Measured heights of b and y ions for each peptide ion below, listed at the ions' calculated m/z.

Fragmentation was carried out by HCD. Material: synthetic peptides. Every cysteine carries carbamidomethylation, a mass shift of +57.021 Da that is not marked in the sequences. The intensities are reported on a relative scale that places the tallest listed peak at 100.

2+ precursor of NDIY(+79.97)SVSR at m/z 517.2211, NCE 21
175.119|5% y1;
230.077|46% b2;
262.151|12% y2;
343.161|29% b3;
361.219|4% y3;
402.686|27% y6^2;
448.251|19% y4;
460.200|18% y7^2;
586.191|6% b4;
691.281|100% y5;
804.365|51% y6;
919.392|5% y7

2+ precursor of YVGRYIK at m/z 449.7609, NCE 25
147.113|20% y1;
260.197|2% y2;
263.139|16% b2;
318.695|2% y5^2;
320.160|2% b3;
368.229|10% y6^2;
376.708|2% b6^2;
476.262|3% b4;
636.383|100% y5;
639.325|7% b5;
735.451|26% y6;
752.409|38% b6

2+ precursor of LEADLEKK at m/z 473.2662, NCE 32
147.113|9% y1;
243.134|49% b2;
275.208|33% y2;
352.203|3% y6^2;
404.250|9% y3;
416.724|4% y7^2;
429.198|15% b4;
517.334|23% y4;
632.361|17% y5;
703.398|100% y6;
832.441|60% y7

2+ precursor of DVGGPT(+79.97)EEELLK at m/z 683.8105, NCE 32
147.113|49% y1;
215.103|46% b2;
260.197|34% y2;
272.124|15% b3;
329.146|15% b4;
373.281|18% y3;
502.324|18% y4;
519.741|100% y8^2;
548.252|31% y9^2;
576.763|36% y10^2;
631.366|55% y5;
760.409|41% y6;
1038.475|11% y8;
1095.497|10% y9;
1152.518|53% y10

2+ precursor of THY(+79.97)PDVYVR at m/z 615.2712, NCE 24
175.119|11% y1;
239.114|83% b2;
274.187|3% y2;
437.251|9% y3;
482.144|76% b3;
536.319|31% y4;
564.747|53% y8^2;
651.346|4% y5;
694.223|18% b5;
748.399|100% y6;
793.292|5% b6;
956.355|5% b7;
991.428|89% y7;
1055.423|7% b8

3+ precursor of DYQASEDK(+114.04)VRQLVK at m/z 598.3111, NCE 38
147.113|100% y1;
246.181|53% y2;
279.098|53% b2;
359.265|11% y3;
407.156|24% b3;
478.193|6% b4;
487.324|13% y4;
492.819|29% y7^2;
550.333|28% y8^2;
614.854|21% y9^2;
643.425|50% y5;
658.370|71% y10^2;
693.889|87% y11^2;
742.493|37% y6;
757.918|14% y12^2;
984.631|31% y7;
1099.658|36% y8;
1228.701|18% y9;
1315.733|27% y10

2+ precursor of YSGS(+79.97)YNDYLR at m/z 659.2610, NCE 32
175.119|39% y1;
251.103|49% b2;
288.203|21% y2;
308.124|2% b3;
451.266|64% y3;
566.293|46% y4;
680.336|100% y5;
843.400|57% y6;
1010.398|9% y7;
1067.419|16% y8;
1154.451|25% y9

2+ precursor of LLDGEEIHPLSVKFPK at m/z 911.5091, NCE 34
147.113|19% y1;
227.175|9% b2;
244.166|100% y2;
391.234|22% y3;
519.329|7% y4;
657.309|22% b6;
705.429|9% y6;
740.912|5% y13^2;
770.393|7% b7;
818.513|5% y7;
907.452|29% b8;
915.566|52% y8;
1052.625|21% y9;
1165.709|9% y10;
1204.621|7% b11;
1303.689|8% b12;
1431.784|7% b13;
1578.853|5% b14;
1595.843|8% y14

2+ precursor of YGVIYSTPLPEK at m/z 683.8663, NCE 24
147.113|3% y1;
221.092|41% b2;
276.155|1% y2;
320.160|96% b3;
373.208|42% y3;
433.245|25% b4;
486.292|2% y4;
524.290|3% y9^2;
573.824|2% y10^2;
583.345|25% y5;
596.308|9% b5;
683.340|3% b6;
684.393|19% y6;
771.425|51% y7;
784.388|2% b7;
934.488|100% y8;
994.524|3% b9;
1047.572|53% y9;
1146.641|4% y10;
1203.662|6% y11

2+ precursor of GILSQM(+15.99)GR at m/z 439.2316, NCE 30
171.113|32% b2;
175.119|18% y1;
232.140|12% y2;
254.121|6% y4^2;
284.197|6% b3;
297.637|2% y5^2;
354.179|100% y6^2;
371.229|2% b4;
379.176|13% y3;
410.721|56% y7^2;
507.234|25% y4;
594.266|100% y5;
707.350|69% y6;
820.435|7% y7

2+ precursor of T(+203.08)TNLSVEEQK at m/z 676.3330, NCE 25
275.171|5% y2;
404.214|14% y3;
473.746|16% y8^2;
524.269|7% y9^2;
533.257|42% y4;
632.325|28% y5;
719.357|100% y6;
832.441|29% y7;
946.484|81% y8

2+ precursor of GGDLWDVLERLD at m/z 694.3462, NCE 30
115.050|3% b2;
230.077|44% b3;
247.129|5% y2;
343.161|22% b4;
403.230|17% y3;
529.241|17% b5;
532.273|27% y4;
571.285|3% b10^2;
644.267|6% b6;
645.357|52% y5;
743.336|6% b7;
744.425|36% y6;
856.420|3% b8;
859.452|100% y7;
1045.531|68% y8;
1141.564|7% b10;
1158.615|3% y9